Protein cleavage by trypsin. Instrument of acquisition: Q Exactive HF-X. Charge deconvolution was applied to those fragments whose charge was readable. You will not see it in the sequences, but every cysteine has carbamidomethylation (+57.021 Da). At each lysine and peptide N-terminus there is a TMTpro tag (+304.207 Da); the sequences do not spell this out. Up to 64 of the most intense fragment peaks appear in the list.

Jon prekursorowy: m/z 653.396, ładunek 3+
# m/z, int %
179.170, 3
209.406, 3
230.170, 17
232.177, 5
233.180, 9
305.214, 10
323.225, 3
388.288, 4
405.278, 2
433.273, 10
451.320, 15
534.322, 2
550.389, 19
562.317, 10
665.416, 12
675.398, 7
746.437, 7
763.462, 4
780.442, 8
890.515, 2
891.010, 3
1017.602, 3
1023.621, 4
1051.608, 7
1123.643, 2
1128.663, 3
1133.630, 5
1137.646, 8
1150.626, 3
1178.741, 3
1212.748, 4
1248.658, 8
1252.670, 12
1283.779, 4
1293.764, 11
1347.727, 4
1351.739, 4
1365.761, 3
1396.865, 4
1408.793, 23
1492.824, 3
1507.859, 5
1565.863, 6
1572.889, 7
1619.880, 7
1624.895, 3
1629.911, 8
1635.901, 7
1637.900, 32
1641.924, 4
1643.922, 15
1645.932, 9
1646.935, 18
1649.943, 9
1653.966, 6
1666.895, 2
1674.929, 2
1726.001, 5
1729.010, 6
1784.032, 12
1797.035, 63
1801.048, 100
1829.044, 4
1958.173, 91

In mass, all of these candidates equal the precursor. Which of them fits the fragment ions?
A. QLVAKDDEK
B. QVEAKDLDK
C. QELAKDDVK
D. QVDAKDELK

Selected: C, QELAKDDVK. The number of matched b and y ions is 4 for A, 4 for B, 16 for C and 4 for D.

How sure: 99%
Explained peaks:
intact tag 305.214
a(1) 405.278
b(1) 433.273
y(1) 451.320
a(2) 534.322
y(2) 550.389
b(2) 562.317
y(3) 665.416
b(3) 675.398
b(4) 746.437
y(8)++ 763.462
y(4) 780.442
b(5) 1178.741
y(5) 1212.748
y(6) 1283.779
b(6) 1293.764
y(7) 1396.865
b(7) 1408.793
b(8) 1507.859
prec 1958.173